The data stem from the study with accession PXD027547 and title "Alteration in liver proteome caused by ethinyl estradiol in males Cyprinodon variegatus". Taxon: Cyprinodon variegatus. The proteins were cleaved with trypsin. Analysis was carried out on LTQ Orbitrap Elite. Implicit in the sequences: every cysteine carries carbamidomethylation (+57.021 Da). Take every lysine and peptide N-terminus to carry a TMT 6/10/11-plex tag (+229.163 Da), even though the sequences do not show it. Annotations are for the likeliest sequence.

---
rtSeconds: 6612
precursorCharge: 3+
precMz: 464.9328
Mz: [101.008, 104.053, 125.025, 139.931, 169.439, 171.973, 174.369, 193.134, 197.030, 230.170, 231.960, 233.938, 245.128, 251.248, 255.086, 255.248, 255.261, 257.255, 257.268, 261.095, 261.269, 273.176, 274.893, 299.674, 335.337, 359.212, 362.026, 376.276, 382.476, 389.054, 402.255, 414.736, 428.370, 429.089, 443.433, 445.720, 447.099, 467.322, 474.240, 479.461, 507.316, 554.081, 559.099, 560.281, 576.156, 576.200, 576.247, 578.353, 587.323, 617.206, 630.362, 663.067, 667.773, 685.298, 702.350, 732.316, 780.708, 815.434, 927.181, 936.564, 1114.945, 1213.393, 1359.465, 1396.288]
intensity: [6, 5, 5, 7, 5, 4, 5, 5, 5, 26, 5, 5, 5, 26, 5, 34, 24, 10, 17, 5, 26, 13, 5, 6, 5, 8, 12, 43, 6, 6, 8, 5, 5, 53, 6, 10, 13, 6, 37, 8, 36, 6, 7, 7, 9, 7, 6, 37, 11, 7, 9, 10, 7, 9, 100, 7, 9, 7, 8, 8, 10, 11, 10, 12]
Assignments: 376.276 [y1 +K] | 507.316 [y2 +M] | 578.353 [y3 +A] | 359.212 [b1 +E] | 474.240 [b2 +D] | 587.323 [b3 +I] | 702.350 [b4 +D] | 815.434 [b5 +I] | 104.053 [imm M] | 230.170 [tag ion]
Likeliest peptide: EDIDIAMK (confidence 99%)
PTMs: only the fixed ones | Chemical formula: C55[13C]8H107N11[15N]2O19S | Monoisotopic mass: 1391.7736 Da | Error: +2.1 ppm | Bond coverage: 7 of 7 | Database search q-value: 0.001 | Source protein: Hydroxyacyl-coenzyme A dehydrogenase, mitochondrial (A0A3Q2DM26) | Organism: Cyprinodon variegatus | Neutral mass: 1391.777 Da